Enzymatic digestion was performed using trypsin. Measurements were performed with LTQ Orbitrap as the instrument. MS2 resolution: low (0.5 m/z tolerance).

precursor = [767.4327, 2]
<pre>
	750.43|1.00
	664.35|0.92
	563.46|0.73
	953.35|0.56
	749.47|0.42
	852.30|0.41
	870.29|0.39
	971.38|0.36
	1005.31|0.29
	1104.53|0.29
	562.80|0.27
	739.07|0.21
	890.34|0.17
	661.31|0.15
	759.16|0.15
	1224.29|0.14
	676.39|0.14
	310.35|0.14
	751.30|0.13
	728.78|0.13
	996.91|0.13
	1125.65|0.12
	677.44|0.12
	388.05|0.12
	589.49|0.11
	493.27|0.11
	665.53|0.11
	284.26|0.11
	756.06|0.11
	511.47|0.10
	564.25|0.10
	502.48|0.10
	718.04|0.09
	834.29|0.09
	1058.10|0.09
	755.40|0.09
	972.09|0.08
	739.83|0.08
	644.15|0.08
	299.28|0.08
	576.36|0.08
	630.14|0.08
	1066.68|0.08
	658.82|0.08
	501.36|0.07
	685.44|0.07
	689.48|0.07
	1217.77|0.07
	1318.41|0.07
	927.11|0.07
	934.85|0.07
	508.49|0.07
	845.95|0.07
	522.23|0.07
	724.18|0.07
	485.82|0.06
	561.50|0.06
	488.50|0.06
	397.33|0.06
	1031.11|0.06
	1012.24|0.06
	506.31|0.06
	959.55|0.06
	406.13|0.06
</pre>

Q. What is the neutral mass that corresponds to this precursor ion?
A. The expression (m/z − 1.00728) × 2 evaluates to 1532.851 Da.

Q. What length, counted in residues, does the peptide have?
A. It contains 15 residues.

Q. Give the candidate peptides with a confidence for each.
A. {"AGSTIVDLITPGVYK": "secure, 99%"}

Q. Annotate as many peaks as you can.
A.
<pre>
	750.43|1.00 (unknown)
	664.35|0.92 (y6)
	563.46|0.73 (y5)
	953.35|0.56 (b10-H2O)
	749.47|0.42 (unknown)
	852.30|0.41 (b9-H2O)
	870.29|0.39 (b9)
	971.38|0.36 (b10)
	1005.31|0.29 (y9)
	1104.53|0.29 (y10)
	562.80|0.27 (unknown)
	739.07|0.21 (unknown)
	890.34|0.17 (y8)
	661.31|0.15 (unknown)
	759.16|0.15 (unknown)
	1224.29|0.14 (unknown)
	676.39|0.14 (unknown)
	310.35|0.14 (unknown)
	751.30|0.13 (unknown)
	728.78|0.13 (unknown)
	996.91|0.13 (unknown)
	1125.65|0.12 (b12)
	677.44|0.12 (unknown)
	388.05|0.12 (unknown)
	589.49|0.11 (unknown)
	493.27|0.11 (unknown)
	665.53|0.11 (y6 iso1)
	284.26|0.11 (unknown)
	756.06|0.11 (unknown)
	511.47|0.10 (unknown)
	564.25|0.10 (unknown)
	502.48|0.10 (unknown)
	718.04|0.09 (unknown)
	834.29|0.09 (unknown)
	1058.10|0.09 (unknown)
	755.40|0.09 (unknown)
	972.09|0.08 (unknown)
	739.83|0.08 (unknown)
	644.15|0.08 (b7)
	299.28|0.08 (unknown)
	576.36|0.08 (unknown)
	630.14|0.08 (unknown)
	1066.68|0.08 (unknown)
	658.82|0.08 (unknown)
	501.36|0.07 (a6)
	685.44|0.07 (unknown)
	689.48|0.07 (unknown)
	1217.77|0.07 (y11)
	1318.41|0.07 (unknown)
	927.11|0.07 (unknown)
	934.85|0.07 (unknown)
	508.49|0.07 (unknown)
	845.95|0.07 (unknown)
	522.23|0.07 (unknown)
	724.18|0.07 (unknown)
	485.82|0.06 (unknown)
	561.50|0.06 (unknown)
	488.50|0.06 (unknown)
	397.33|0.06 (unknown)
	1031.11|0.06 (unknown)
	1012.24|0.06 (unknown)
	506.31|0.06 (unknown)
	959.55|0.06 (unknown)
	406.13|0.06 (unknown)
</pre>